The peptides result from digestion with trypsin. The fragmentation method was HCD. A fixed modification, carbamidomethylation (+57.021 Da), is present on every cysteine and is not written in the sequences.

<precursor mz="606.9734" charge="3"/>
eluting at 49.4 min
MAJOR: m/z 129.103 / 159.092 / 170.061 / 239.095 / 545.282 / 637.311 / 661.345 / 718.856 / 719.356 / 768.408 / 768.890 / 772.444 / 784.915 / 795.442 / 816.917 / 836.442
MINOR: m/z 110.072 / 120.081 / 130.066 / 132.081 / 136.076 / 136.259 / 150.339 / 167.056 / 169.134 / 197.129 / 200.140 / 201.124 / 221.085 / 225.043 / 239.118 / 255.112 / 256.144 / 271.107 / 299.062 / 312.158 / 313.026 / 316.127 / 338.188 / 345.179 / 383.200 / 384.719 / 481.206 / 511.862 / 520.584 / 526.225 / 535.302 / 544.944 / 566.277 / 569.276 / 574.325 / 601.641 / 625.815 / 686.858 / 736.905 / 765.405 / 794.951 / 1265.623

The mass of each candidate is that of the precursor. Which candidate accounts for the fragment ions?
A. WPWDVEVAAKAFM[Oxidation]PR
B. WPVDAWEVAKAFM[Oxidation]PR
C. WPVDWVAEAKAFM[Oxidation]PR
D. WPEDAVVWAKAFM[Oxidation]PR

Chosen: B (WPVDAWEVAKAFM[Oxidation]PR). Series b and y, matched ions: 6 for A, 10 for B, 8 for C and 6 for D.

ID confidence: very high, 99%
Assignments: F immonium 120.081 | W immonium 159.092 | a2 256.144 | int(PVD) 312.158 | y6^2 383.200 | y14^3 544.944 | y14^3 13C 545.282 | y4 566.277 | b5 569.276 | y10^2 625.815 | y5 637.311 | y11^2 661.345 | y12-CH4SO^2 686.858 | y12^2 718.856 | y12^2 13C 719.356 | y6 765.405 | y7-CH4SO 772.444 | y14-CH4SO^2 784.915 | y14^2 816.917 | y7 836.442